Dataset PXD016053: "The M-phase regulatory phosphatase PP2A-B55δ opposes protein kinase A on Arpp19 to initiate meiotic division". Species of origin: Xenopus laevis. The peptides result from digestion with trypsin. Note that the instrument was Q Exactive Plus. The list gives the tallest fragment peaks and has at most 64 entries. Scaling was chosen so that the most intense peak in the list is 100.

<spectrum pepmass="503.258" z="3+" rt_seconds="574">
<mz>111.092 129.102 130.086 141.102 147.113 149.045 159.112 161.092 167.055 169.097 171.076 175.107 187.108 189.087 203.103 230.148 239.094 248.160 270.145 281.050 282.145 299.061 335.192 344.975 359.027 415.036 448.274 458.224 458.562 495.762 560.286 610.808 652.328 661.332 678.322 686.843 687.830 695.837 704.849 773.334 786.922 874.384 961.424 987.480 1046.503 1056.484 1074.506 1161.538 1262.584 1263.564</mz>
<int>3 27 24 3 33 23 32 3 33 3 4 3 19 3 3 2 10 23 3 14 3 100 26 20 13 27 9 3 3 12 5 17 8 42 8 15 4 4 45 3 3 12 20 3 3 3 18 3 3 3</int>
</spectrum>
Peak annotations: y(1)-H2O at 129.102, y(1)-NH3 at 130.086, y(1) at 147.113, a(2) at 159.112, internal-ST-CO at 161.092, b(2)-H2O at 169.097, internal-ST-H2O at 171.076, internal-TT-CO at 175.107, b(2) at 187.108, internal-ST at 189.087, internal-TT at 203.103, y(2)-H2O at 230.148, y(2) at 248.160, b(3)-H2O at 270.145, y(3) at 335.192, y(4) at 448.274, y(8)(2+) at 495.762, y(9)(2+) at 560.286, y(10)(2+) at 610.808, y(11)-H2O(2+) at 652.328, y(11)(2+) at 661.332, y(12)-H2O(2+) at 695.837, y(12)(2+) at 704.849
Rank 1: VSTTEQREEISTK
Conf.: 0.99
PTMs: none
Share of listed intensity explained: 49%
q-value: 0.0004
Measured neutral mass: 1506.752 Da